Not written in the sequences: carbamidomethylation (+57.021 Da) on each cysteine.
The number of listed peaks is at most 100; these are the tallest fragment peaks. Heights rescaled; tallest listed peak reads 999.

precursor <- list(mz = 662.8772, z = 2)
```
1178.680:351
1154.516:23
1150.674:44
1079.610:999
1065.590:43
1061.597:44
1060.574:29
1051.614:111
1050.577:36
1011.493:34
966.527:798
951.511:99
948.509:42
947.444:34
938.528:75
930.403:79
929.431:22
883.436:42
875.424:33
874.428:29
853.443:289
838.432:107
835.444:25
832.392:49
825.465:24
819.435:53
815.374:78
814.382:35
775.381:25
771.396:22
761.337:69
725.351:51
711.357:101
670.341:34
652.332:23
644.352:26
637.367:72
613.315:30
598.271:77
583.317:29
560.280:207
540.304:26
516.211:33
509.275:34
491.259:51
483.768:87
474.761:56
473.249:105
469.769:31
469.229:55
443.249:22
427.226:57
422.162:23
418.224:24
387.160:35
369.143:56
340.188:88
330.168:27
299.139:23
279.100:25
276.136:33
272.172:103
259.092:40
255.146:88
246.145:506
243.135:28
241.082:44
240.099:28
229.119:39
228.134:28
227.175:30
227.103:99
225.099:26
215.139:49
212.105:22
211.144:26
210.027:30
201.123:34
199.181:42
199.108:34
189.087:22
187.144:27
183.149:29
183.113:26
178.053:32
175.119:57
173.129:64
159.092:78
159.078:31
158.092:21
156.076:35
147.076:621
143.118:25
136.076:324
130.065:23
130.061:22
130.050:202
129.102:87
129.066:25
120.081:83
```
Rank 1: KPAGPSVSELIVQ
ID confidence: likely
Observed mass: 1323.740 Da
Labelled peaks:
129.07: y1-H2O
130.05: y1-NH3
147.08: y1
199.18: internal LI-CO
215.14: internal EL-CO
227.18: internal LI
228.13: y2-H2O
229.12: y2-NH3
243.14: internal EL
246.15: y2
330.17: internal SEL
418.22: b9-H2O++
427.23: b9++
443.25: internal SELI
474.76: b10-H2O++
483.77: b10++
509.28: internal PAGPSV
540.30: b11++
637.37: b7
853.44: b9
938.53: a10
948.51: b10-H2O
966.53: b10
1051.61: a11
1061.60: b11-H2O
1079.61: b11
1178.68: b12

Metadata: The sample is from Mus musculus. Conditions of this sample: strain: EGFP-SSC cell line; material: spermatogonial stem cell lysate; treatment: H3K9me2 peptide bait; time: 48 h differentiation co-culture; extract: biotin-streptavidin peptide pull-down, on-bead digest. The peptides come from proteins digested with trypsin. The measurements were made on Orbitrap Fusion Lumos. Where isotope peaks gave a fragment's charge, it was converted to its singly charged m/z.